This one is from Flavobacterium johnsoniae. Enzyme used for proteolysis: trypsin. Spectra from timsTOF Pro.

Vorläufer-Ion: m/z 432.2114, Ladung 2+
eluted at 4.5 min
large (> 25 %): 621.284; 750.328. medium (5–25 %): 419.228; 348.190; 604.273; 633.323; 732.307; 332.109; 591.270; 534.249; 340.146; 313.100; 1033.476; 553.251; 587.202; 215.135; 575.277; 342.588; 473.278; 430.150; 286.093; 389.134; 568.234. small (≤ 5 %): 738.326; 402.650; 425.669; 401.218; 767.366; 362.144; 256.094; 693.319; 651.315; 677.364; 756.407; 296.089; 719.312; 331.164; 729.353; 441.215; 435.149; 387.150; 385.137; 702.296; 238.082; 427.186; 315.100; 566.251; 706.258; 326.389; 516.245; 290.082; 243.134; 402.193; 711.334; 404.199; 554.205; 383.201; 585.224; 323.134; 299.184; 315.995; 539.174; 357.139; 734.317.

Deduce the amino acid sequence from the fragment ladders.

Converting the precursor at m/z 432.2114 (2+) to neutral mass gives 862.408 Da.

We read the y series from the C-terminus, starting from water plus a proton (19.018):
y(n) 348.190: +329.172 = a gap, left open
y(n) 419.228: +71.038 = A
y(n) 534.249: +115.021 = D
y(n) 621.284: +87.035 = S
y(n) 750.328: +129.044 = E
Last y -> MH+ (whole peptide): 113.09 = L/I

That gives LESDA<gap 329.172>; these steps do not settle the rest. L = Leu or Ile.

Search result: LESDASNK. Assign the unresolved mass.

- SNK: calculated 329.170, observed 329.172
The whole peptide comes to 862.403 Da, against 862.408 measured.

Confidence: very high
Identified fragments: 621.284 y6; 750.328 y7; 419.228 y4; 348.190 y3; 732.307 y7-H2O; 332.109 int ESD; 534.249 y5; 215.135 a2; 401.218 y4-H2O; 331.164 y3-NH3; 427.186 b4-H2O; 516.245 y5-H2O; 243.134 b2; 402.193 y4-NH3